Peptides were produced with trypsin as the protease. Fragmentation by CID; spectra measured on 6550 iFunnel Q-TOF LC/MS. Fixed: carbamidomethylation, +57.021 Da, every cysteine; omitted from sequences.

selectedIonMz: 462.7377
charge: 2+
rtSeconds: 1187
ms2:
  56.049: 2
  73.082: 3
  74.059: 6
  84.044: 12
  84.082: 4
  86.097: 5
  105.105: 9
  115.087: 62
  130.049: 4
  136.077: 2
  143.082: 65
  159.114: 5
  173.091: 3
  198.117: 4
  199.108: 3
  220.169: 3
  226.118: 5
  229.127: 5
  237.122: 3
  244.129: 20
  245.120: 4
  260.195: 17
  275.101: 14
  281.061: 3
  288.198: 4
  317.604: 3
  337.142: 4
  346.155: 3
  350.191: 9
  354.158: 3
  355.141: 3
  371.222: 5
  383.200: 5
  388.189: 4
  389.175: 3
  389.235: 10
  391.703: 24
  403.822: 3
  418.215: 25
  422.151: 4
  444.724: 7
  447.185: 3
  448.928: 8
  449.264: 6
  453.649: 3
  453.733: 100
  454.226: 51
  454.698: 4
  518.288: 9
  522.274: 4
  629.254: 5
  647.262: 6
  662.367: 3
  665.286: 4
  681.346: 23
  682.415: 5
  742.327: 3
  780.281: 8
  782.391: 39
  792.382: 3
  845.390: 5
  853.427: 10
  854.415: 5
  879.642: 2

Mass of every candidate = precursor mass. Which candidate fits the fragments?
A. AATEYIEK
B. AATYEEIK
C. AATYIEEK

Option B.

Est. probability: 99%
Annotation: y2 = 260.195, y3 = 389.235, y4 = 518.288, y5 = 681.346, y6 = 782.391, y6 2+ = 391.703, y7 = 853.427, b2 = 143.082, b3 = 244.129, b6 = 665.286, y3-H2O = 371.222, y7-H2O 2+ = 418.215, b3-H2O = 226.118, b4-H2O = 389.175, b6-H2O = 647.262, a2 = 115.087, parent-H2O 2+ = 453.733, parent-NH3 2+ = 454.226, internal-AT = 173.091, immonium T = 74.059, immonium E-H2O = 84.044, immonium K-NH3 = 84.082, immonium L/I = 86.097, immonium Y = 136.077